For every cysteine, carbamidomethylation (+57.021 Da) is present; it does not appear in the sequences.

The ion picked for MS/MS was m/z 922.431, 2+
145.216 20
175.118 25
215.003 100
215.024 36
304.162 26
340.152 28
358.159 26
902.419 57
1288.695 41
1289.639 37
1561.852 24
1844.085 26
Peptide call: EIDILENDPSLDADER
Confidence: 90%
Modifications: none | Matched intensity: 36% | Backbone bonds with an ion: 4 of 15 | Taxon: Mycobacterium tuberculosis | Neutral mass: 1842.847 Da | Order not fixed by the main ion series: E1-D3, I4-D8, P9-D14
Peak identities:
m/z 175.118: y(1)
m/z 304.162: y(2)
m/z 340.152: b(3)-H2O
m/z 358.159: b(3)
m/z 902.419: y(8)

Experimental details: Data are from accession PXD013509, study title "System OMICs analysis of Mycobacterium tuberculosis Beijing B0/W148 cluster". Material from Mycobacterium tuberculosis was analysed. Experimental condition: material: cells; medium: Middlebrook 7H9 with OADC; extract: whole-cell lysate, in-gel trypsin digest. Protease: trypsin. These spectra were measured on Q Exactive.